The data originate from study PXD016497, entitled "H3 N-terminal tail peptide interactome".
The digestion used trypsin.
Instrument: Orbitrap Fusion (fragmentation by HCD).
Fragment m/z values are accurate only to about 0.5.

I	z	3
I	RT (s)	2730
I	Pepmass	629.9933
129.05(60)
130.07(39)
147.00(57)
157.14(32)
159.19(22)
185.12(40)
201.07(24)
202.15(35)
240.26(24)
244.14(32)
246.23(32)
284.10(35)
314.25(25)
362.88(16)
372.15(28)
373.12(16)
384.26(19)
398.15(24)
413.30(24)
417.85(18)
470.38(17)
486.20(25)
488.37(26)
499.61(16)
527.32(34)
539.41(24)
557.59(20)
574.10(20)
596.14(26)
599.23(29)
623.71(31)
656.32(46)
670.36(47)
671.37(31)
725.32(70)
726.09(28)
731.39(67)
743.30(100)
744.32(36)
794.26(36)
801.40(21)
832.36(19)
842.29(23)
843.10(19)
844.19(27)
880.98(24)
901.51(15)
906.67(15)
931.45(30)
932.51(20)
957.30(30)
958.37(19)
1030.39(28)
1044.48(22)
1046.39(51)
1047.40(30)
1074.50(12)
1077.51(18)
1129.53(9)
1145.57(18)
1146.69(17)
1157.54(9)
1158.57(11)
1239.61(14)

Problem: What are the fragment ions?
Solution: 147.00 [y1 +K] | 246.23 [y2 +V] | 488.37 [y4 +EL] | 731.39 [y6 +NE] | 844.19 [y7 +L] | 931.45 [y8 +S] | 1046.39 [y9 +D] | 1145.57 [y10 +V] | 398.15 [b3 +RQL] | 527.32 [b4 +E] | 656.32 [b5 +E] | 743.30 [b6 +S] | 372.15 [b6++] | 842.29 [b7 +V] | 957.30 [b8 +D] | 1044.48 [b9 +S] | 1157.54 [b10 +L] | 599.23 [y5-H2O] | 725.32 [b6-H2O] | 129.05 [a1 or y1-H2O] | 470.38 [b8-H2O++ or y4-H2O] | 744.32 [b6 iso1] | 932.51 [y8 iso1] | 958.37 [b8 iso1] | 1047.40 [y9 iso1] | 1146.69 [y10 iso1]

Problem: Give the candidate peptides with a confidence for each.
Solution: RQLEESVDSLNEELVK
Reliability: very high

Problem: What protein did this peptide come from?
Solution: Kinesin-like protein (kif5b.L, A0A1L8FVE2), residues 654 to 669 (shared; other genes: 2).

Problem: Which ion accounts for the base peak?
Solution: That's b6 at m/z 743.30, in other words the first 6 residues (RQLEES), charge 1+.

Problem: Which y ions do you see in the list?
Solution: y1, y2, y4, y6, y7, y8, y9 and y10.

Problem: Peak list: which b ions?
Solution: b3, b4, b5, b6, b7, b8, b9 and b10.